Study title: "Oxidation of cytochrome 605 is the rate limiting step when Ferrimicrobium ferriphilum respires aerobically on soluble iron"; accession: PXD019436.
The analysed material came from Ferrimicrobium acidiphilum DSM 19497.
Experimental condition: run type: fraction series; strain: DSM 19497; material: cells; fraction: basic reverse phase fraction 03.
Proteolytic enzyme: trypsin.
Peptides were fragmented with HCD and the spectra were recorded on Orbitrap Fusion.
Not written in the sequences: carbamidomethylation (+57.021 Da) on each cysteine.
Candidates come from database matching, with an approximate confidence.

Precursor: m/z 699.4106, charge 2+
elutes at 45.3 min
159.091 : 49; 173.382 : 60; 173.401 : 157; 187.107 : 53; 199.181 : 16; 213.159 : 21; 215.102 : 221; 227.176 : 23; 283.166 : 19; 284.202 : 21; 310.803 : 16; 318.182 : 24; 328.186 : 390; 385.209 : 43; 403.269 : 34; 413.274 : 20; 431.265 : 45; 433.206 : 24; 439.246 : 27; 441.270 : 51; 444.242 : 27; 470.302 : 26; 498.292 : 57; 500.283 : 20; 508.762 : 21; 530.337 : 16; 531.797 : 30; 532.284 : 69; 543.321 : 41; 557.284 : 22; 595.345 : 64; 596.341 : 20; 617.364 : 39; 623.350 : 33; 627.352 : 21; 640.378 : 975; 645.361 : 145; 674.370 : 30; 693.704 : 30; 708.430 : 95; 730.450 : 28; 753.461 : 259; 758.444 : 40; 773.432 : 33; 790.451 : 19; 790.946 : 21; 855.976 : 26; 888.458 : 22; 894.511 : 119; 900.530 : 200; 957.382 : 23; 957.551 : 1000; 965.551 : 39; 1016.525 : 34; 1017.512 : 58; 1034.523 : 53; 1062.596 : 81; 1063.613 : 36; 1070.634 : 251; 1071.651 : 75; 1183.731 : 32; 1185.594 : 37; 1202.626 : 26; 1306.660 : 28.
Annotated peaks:
543.32,y5
640.38,y6 +P
753.46,y7 +L
900.53,y8 +F
957.55,y9 +G
1070.63,y10 +I
215.10,b2 +DV
328.19,b3 +L
441.27,b4 +I
498.29,b5 +G
645.36,b6 +F
758.44,b7 +L
623.35,y6-NH3
627.35,b6-H2O
187.11,a2
413.27,a4
617.36,a6
730.45,a7
199.18,internal LI-CO
213.16,internal VL
227.18,internal LI
318.18,internal IGF
431.27,internal LIGF
Shortlist:
1. DVLIGFLPPSALR 0.99
Mods: none
Elemental formula: C66H108N16O17
Explained intensity: 70%
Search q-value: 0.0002
Source protein: Glycine transporter domain-containing protein (FEAC_24140, A0A0D8FSE0)
Location: 55-67
Taxon: Ferrimicrobium acidiphilum
Observed mass: 1396.807 Da
Likely also present: QALQHLVDQPAWITSFLK [z=3] - y5 595.35, y6 708.43, y7 894.51, y8 965.55, y9 1062.60